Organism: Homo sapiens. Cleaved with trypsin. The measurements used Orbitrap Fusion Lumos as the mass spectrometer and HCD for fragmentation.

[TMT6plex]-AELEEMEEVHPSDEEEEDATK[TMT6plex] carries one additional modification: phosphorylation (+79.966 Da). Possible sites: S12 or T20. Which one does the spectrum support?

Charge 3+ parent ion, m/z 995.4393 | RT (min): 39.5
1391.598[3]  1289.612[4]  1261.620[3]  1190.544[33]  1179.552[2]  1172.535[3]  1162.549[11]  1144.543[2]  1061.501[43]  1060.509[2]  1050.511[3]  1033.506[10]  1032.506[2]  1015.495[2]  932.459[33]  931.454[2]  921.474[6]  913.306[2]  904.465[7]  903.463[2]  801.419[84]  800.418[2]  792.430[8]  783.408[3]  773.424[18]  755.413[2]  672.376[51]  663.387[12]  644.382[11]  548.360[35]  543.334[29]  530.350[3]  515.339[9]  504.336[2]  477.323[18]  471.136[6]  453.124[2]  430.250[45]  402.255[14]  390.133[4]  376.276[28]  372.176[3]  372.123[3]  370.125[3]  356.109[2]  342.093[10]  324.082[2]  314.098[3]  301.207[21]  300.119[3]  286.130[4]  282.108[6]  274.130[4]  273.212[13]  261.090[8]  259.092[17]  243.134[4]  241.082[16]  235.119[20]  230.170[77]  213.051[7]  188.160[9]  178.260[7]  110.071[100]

The ions y2 at 477.323, y3 at 548.360 and y4 at 663.387 fit S12 and not T20. Site assignment: S12 ([TMT6plex]-AELEEMEEVHPS[Phospho]DEEEEDATK[TMT6plex]).

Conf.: near certain
Fragment annotation:
110.071	imm(H)
230.170	whole tag
235.119	HP internal
241.082	EE-H2O internal
243.134	EL internal
259.092	EE internal
261.090	EM internal
273.212	a1
301.207	b1
372.123	EEM-H2O internal
372.176	ELE internal
376.276	y1
390.133	EEM internal
402.255	a2
430.250	b2
477.323	y2
515.339	a3
530.350	y3-H2O
543.334	b3
548.360	y3
644.382	a4
663.387	y4
672.376	b4
773.424	a5
783.408	b5-H2O
792.430	y5
801.419	b5
903.463	y6-H2O
904.465	a6
921.474	y6
932.459	b6
1032.506	y7-H2O
1033.506	a7
1050.511	y7
1061.501	b7
1162.549	a8
1172.535	b8-H2O
1179.552	y8
1190.544	b8
1261.620	a9
1289.612	b9